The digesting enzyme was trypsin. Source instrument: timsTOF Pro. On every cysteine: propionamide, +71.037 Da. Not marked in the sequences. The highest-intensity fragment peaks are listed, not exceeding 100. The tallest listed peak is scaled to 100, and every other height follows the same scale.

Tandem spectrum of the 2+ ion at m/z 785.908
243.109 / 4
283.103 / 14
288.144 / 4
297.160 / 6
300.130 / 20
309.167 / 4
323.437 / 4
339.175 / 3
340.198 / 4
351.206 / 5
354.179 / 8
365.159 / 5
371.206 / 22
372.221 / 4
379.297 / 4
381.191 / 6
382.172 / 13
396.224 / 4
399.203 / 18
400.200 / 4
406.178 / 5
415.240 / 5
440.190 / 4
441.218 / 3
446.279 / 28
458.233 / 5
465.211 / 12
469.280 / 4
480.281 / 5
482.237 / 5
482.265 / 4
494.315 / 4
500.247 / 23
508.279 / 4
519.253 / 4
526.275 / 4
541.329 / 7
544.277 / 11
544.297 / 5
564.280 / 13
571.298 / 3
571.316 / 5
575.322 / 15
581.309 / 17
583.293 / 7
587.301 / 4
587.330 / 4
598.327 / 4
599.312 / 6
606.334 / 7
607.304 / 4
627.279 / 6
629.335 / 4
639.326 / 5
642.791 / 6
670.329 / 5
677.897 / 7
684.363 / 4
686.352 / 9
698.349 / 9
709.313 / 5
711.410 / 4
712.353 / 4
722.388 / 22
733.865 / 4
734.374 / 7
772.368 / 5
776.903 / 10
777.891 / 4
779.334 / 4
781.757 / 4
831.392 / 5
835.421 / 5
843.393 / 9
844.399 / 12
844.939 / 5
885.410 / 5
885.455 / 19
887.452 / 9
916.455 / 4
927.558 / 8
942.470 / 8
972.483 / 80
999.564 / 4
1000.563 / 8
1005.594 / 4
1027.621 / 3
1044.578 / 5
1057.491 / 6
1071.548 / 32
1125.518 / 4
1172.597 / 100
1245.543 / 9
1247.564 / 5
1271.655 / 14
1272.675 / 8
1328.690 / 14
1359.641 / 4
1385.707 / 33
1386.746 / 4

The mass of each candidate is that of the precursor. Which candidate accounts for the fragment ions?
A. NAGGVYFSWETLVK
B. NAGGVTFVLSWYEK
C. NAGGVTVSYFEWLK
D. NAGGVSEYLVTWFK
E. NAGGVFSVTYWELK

Candidate C: NAGGVTVSYFEWLK. Compare the matched b and y ions: 7 for A, 9 for B, 17 for C, 8 for D and 8 for E.

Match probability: 99%
Labelled peaks:
* 243.109 = b3
* 283.103 = b4-17
* 300.130 = b4
* 371.206 = a5
* 381.191 = b5-18
* 382.172 = b5-17
* 399.203 = b5
* 446.279 = y3
* 482.237 = b6-18
* 500.247 = b6
* 571.316 = a7
* 575.322 = y4
* 581.309 = b7-18
* 599.312 = b7
* 684.363 = y12-18^2
* 686.352 = b8
* 722.388 = y5
* 776.903 = p-18^2
* 831.392 = b9-18
* 885.455 = y6
* 972.483 = y7
* 1071.548 = y8
* 1125.518 = b11
* 1172.597 = y9
* 1271.655 = y10
* 1328.690 = y11
* 1385.707 = y12